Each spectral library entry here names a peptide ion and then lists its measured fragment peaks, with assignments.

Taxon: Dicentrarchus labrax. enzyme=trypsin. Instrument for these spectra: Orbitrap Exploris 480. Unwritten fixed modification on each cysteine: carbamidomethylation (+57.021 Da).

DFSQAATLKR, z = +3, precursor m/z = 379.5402
120.081 48 Imm-F
129.102 7
130.065 5
155.082 2
158.093 2 y1-NH3
172.076 4
175.087 17
175.119 22 y1
181.061 10
188.103 2 internal SQ-CO
190.086 6
195.088 2
198.087 2 internal SQ-H2O
199.071 5
216.098 33 internal SQ
217.099 10 internal SQ isotope
218.080 3
235.108 100 a2
245.093 4 b2-H2O
259.177 4 y4++
263.103 7 b2
269.124 2 internal SQA-H2O
270.107 3
287.135 10 internal SQA
294.695 4 y5++
303.214 7 y2
304.162 14
315.097 3
321.208 2 y6-H2O++
330.215 9 y6++
358.162 4
361.173 2
361.855 2
367.862 2
372.672 2
376.726 4
385.237 15 y7-H2O++
385.731 26 y7-NH3++
386.670 15
394.242 4 y7++
405.236 2
411.235 9
416.298 9 y3
419.188 10
420.251 2
422.205 14
428.754 2 y8-H2O++
429.251 2 y8-H2O++ isotope
436.204 6
437.759 21 y8++
498.257 2
517.345 19 y4
532.275 3
544.286 3
562.296 2
588.383 27 y5
641.405 3 y6-H2O
642.404 3
659.420 60 y6
770.454 6 y7-NH3
772.325 4
787.481 2 y7
843.405 3
871.402 3
Est. probability: 99%

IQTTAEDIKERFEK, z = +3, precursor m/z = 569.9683
120.081 5 Imm-F
129.102 17 y1-H2O
130.086 10 y1-NH3
131.118 12
136.076 11
147.113 15 y1
175.121 3
185.091 5
197.128 5
208.097 3
215.139 84
225.123 8 b2-NH3
242.150 13 b2
243.108 4
243.134 40
245.077 4
246.182 5
256.130 3
278.115 3
357.213 3 internal DIK
358.161 25
374.240 5
406.171 7
410.139 4
471.255 4
475.279 8 y7++
488.284 17
518.208 4
524.180 3
526.271 3
532.790 3 y8++
541.208 3
561.781 4
579.324 4 y4
597.313 3 y9++
632.832 9 y10++
635.213 4
651.347 30
652.227 8
652.363 6
661.331 3
669.831 3
683.356 10 y11++
708.366 6 y5
716.357 5
724.871 6 y12-H2O++
733.878 38 y12++
751.307 5
780.391 8
782.387 22
788.904 5 y13-H2O++
789.399 18 y13-NH3++
797.909 6 y13++
836.470 8 y6
837.458 3
880.384 8
897.412 100
949.543 5 y7
1008.443 9
1009.432 5
1026.456 34
1064.567 5 y8
1193.612 4 y9
1264.651 5 y10
Est. probability: 99%

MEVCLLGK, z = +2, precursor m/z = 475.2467
120.081 34
127.087 10
129.102 52 y1-H2O
130.086 19 y1-NH3
133.043 10 Imm-C(cam)
136.076 24
147.113 31 y1
155.081 8
170.063 16
173.129 8
175.120 23
183.113 9
186.123 10 y2-H2O
187.108 10 y2-NH3
187.144 20
188.074 55
197.128 10
201.124 11 internal EV-CO
204.134 47 y2
215.139 8
216.098 7
226.119 11
229.119 14 internal EV
230.114 11
233.096 98 a2
233.128 14
244.094 16
244.165 11
246.128 11 internal CL-CO
246.181 9
258.157 32
260.107 23 internal VC
261.091 70 b2
261.123 8
274.122 16 internal CL
282.181 9
317.219 39 y3
343.205 10
371.139 17 internal EVC-H2O
373.191 40 internal VCL
375.209 11
387.209 11 internal CLL
389.151 18 internal EVC
389.252 8
411.226 8
430.303 25 y4
442.270 7
451.246 7
458.188 8
460.287 23
484.222 8
486.273 8 internal VCLL
502.234 13 internal EVCL
504.277 11
571.331 8
588.349 12
590.334 50 y5
685.401 11
689.402 100 y6
704.391 10
734.376 9
742.426 22
800.434 10 y7-H2O
818.445 63 y7
Est. probability: 99%